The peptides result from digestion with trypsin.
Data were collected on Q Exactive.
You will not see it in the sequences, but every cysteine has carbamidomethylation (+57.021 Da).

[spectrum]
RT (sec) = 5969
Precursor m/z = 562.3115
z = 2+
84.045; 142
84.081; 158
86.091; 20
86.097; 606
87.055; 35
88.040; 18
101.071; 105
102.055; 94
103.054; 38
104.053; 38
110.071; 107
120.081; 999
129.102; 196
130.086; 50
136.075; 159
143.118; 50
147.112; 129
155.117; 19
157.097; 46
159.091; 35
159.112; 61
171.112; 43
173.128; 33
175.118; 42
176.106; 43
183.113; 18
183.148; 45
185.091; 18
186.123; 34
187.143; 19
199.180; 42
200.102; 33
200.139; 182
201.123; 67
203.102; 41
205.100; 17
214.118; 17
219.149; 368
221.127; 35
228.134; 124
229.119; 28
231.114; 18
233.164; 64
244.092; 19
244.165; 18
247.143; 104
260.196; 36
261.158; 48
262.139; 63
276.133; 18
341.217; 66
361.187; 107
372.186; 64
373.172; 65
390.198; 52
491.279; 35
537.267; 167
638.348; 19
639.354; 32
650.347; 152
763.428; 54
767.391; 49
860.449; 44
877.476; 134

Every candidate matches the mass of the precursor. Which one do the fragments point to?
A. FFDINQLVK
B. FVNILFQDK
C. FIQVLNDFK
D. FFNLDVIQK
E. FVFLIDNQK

Candidate B.

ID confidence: secure, 99%
Fragment matches: 84.045 -> imm. Q-NH3, 84.081 -> imm. K-NH3, 86.097 -> imm. L/I, 87.055 -> imm. N, 88.040 -> imm. D, 101.071 -> imm. Q, 120.081 -> imm. F, 129.102 -> y(1)-H2O, 130.086 -> y(1)-NH3, 147.112 -> y(1), 186.123 -> internal VN-CO, 200.139 -> internal NI-CO, 214.118 -> internal VN, 219.149 -> a(2), 228.134 -> internal NI, 233.164 -> internal LF-CO, 244.092 -> internal QD, 247.143 -> b(2), 261.158 -> internal LF, 262.139 -> y(2), 276.133 -> internal FQ, 341.217 -> internal NIL, 361.187 -> b(3), 372.186 -> y(3)-H2O, 373.172 -> y(3)-NH3, 390.198 -> y(3), 537.267 -> y(4), 650.347 -> y(5), 763.428 -> y(6), 860.449 -> y(7)-NH3, 877.476 -> y(7)